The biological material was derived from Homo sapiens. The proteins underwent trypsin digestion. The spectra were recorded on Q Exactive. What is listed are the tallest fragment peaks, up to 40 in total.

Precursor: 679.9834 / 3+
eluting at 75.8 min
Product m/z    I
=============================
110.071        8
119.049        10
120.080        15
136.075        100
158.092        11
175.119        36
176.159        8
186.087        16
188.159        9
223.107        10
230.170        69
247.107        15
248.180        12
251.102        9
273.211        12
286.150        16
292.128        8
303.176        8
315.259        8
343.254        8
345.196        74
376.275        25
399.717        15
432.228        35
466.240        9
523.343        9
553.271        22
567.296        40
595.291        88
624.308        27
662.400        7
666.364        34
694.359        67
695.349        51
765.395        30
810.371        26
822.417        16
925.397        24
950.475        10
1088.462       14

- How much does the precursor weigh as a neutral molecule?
  Applying (m/z − 1.00728) × 3 yields 2036.928 Da.

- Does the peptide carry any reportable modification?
  Yes, it is modified: a TMT 6/10/11-plex tag on the N-terminus and deamidation on N1.

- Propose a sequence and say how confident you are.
  [TMT6plex]-N[Deamidated]SYVAGQYDDAASYQR
Probability: 99%
Other contenders: none

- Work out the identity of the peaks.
  136.075,imm Y
158.092,y1-NH3
175.119,y1
186.087,internal GQ
223.107,internal SY-CO
230.170,tag ion
251.102,internal SY
286.150,y2-NH3
292.128,internal QY
303.176,y2
345.196,b1
432.228,b2
466.240,y3
553.271,y4
567.296,a3
595.291,b3
624.308,y5
666.364,a4
694.359,b4
695.349,y6
765.395,b5
810.371,y7
822.417,b6
925.397,y8
950.475,b7
1088.462,y9

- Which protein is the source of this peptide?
  Glucose-6-phosphate 1-dehydrogenase (G6PD, P11413), residues 105 to 120.